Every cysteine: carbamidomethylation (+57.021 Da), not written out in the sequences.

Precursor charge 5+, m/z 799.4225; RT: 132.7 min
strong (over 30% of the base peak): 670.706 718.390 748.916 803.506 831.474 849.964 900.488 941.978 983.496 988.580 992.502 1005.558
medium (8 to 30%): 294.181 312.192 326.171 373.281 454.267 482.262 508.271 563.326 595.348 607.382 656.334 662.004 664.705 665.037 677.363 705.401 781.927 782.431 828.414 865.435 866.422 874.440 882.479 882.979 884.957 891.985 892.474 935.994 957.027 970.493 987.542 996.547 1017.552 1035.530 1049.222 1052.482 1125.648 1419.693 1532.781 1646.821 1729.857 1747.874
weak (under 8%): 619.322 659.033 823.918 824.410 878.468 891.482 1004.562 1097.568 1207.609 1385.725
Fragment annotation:
int(TPL-H2O): 294.181
int(TPL): 312.192
int(PDL): 326.171
y3: 373.281
int(PDLGV): 482.262
y10++: 563.326
int(PDLGVI): 595.348
y5: 607.382
b6: 619.322
b18+++: 662.004
y19+++: 670.706
y13++: 705.401
b7: 718.390
y14++: 748.916
y7: 803.506
b15++: 828.414
b8: 831.474
y16++: 849.964
b16++: 884.957
y17-H2O++: 891.482
y17-H2O++ isotope: 891.985
y17++: 900.488
b17++: 941.978
y18++: 957.027
b18-H2O++: 983.496
y9: 988.580
b18++: 992.502
y19-H2O++: 996.547
y19++: 1005.558
b9: 1017.552
b20++: 1097.568
y10: 1125.648
b34+++: 1207.609
Peptide: VHPDLGVIWVDAHTDINTPLTTTSGNLHGQPVSFLLK (confidence 0.99)
Precursor error: -0.9 ppm
Bonds covered: 18 of 36
Protein match: Arginase-1 (ARG1, P05089)
Location: 114-150
Stretches of unproven order: V1-G6, V10-D15, G25-L27, G29-Q30, P31-V32, S33-F34, L35-K37

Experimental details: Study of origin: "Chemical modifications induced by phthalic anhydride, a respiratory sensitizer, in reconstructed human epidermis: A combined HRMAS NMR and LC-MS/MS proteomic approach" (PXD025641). In terms of species, the sample is from Homo sapiens. Conditions of this sample: material: reconstructed human epidermis. The peptides come from proteins digested with trypsin. Tandem mass spectra were obtained on Q Exactive HF.